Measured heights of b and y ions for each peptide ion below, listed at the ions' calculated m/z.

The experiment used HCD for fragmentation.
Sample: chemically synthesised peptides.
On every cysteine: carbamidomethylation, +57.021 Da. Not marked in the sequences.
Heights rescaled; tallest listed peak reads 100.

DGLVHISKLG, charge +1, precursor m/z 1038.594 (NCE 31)
286.140 10 b3+
317.218 1 y3+
385.208 4 b4+
404.250 6 y4+
517.334 5 y5+
522.267 100 b5+
635.351 69 b6+
654.393 23 y6+
722.383 20 b7+
753.462 4 y7+
850.478 23 b8+
923.567 8 y9+
963.562 19 b9+

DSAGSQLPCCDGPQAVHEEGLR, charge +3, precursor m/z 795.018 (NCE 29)
175.119 2 y1+
203.066 2 b2+
331.125 3 b4+
345.224 4 y3+
418.157 4 b5+
546.215 5 b6+
596.807 3 y11++
603.310 6 y5+
659.299 8 b7+
734.336 4 y13++
740.369 11 y6+
814.351 10 y14++
839.437 5 y7+
862.878 100 y15++
919.420 18 y16++
983.449 5 y17++
1055.476 4 y19++
1135.585 3 y10+
1192.607 8 y11+
1467.665 2 y13+

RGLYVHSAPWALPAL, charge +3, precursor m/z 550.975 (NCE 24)
132.102 5 y1+
203.139 2 y2+
300.192 63 y3+
413.276 2 y4+
442.741 3 b8++
491.267 2 b9++
584.307 13 b10++
589.346 1 b5+
619.825 100 b11++
676.367 64 b12++
724.893 1 b13++
726.405 2 b6+
760.412 6 b14++
884.474 8 b8+

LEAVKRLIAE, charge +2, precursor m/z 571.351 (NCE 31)
148.060 78 y1+
219.098 26 y2+
243.134 74 b2+
314.171 51 b3+
365.235 4 y6++
405.763 6 b7++
413.239 5 b4+
450.287 100 y8++
462.305 39 b8++
514.809 61 y9++
601.367 17 y5+
697.436 5 b6+
729.462 47 y6+
810.520 16 b7+
828.530 21 y7+
899.567 66 y8+
923.604 14 b8+
1028.610 14 y9+

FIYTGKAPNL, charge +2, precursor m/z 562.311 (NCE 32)
132.102 13 y1+
246.145 13 y2+
261.160 83 b2+
343.198 100 y3+
414.235 44 y4+
424.223 7 b3+
542.330 9 y5+
599.351 55 y6+
700.399 57 y7+
710.387 6 b6+
781.424 7 b7+
863.462 85 y8+
878.477 1 b8+
976.546 2 y9+

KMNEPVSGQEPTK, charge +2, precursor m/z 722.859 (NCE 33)
147.113 11 y1+
248.160 8 y2+
260.143 9 b2+
345.213 53 y3+
374.186 6 b3+
471.748 6 y9++
474.256 7 y4+
503.228 18 b4+
599.282 4 b11++
600.281 2 b5+
602.314 2 y5+
659.336 14 y6+
699.349 9 b6+
746.368 28 y7+
786.381 4 b7+
843.403 2 b8+
845.436 7 y8+
942.489 100 y9+
971.461 6 b9+
1071.532 11 y10+
1100.504 21 b10+
1185.575 31 y11+
1298.604 4 b12+
1316.615 19 y12+

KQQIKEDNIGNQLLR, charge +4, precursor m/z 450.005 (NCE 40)
175.119 100 y1+
201.147 3 y3++
257.161 9 b2+
288.203 57 y2+
385.219 10 b3+
401.287 26 y3+
435.738 7 b7++
492.759 11 b8++
498.303 13 b4+
529.346 11 y4+
643.389 12 y5+
700.410 9 y6+
770.926 9 y13++

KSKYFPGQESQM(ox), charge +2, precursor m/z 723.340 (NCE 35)
166.053 100 y1+
216.134 25 b2+
294.112 23 y2+
344.229 27 b3+
381.144 21 y3+
404.721 2 b7++
468.751 4 b8++
507.293 13 b4+
510.186 3 y4+
533.272 7 b9++
576.788 7 b10++
638.245 2 y5+
640.817 4 b11++
654.361 52 b5+
695.266 2 y6+
751.414 5 b6+
792.319 45 y7+
808.435 4 b7+
936.494 9 b8+
939.388 5 y8+
1065.536 9 b9+
1152.568 6 b10+
1280.627 1 b11+

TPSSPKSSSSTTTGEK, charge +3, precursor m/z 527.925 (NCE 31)
147.113 8 y1+
199.108 26 b2+
276.155 2 y2+
286.140 3 b3+
318.664 2 y6++
333.177 6 y3+
362.180 3 y7++
373.172 5 b4+
386.695 2 b8++
434.225 12 y4+
535.272 18 y5+
556.775 8 y11++
598.320 3 b6+
605.302 47 y12++
636.320 18 y6+
648.818 27 y13++
692.334 100 y14++
723.352 24 y7+
740.860 50 y15++
772.384 3 b8+
810.384 14 y8+
859.416 3 b9+
897.416 11 y9+
946.448 3 b10+
984.448 20 y10+
1112.543 3 y11+
1209.596 3 y12+

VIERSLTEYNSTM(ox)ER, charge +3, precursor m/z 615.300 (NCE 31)
175.119 9 y1+
213.160 12 b2+
304.162 5 y2+
451.197 9 y3+
498.303 1 b4+
552.245 20 y4+
585.336 8 b5+
639.277 50 y5+
698.420 17 b6+
751.849 2 y12++
753.320 53 y6+
816.370 29 y13++
872.912 10 y14++
916.383 17 y7+
928.510 100 b8+
1045.426 7 y8+
1091.573 18 b9+
1205.616 2 b10+

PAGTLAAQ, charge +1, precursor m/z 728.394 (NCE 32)
147.076 19 y1+
169.097 23 b2+
218.114 28 y2+
226.119 66 b3+
289.151 12 y3+
327.166 100 b4+
440.250 51 b5+
511.287 90 b6+
582.325 36 b7+

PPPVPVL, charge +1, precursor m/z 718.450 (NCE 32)
195.113 15 b2+
231.170 2 y2+
292.166 5 b3+
328.223 51 y3+
391.234 74 b4+
427.292 3 y4+
488.287 2 b5+
524.344 11 y5+
587.355 5 b6+
621.397 100 y6+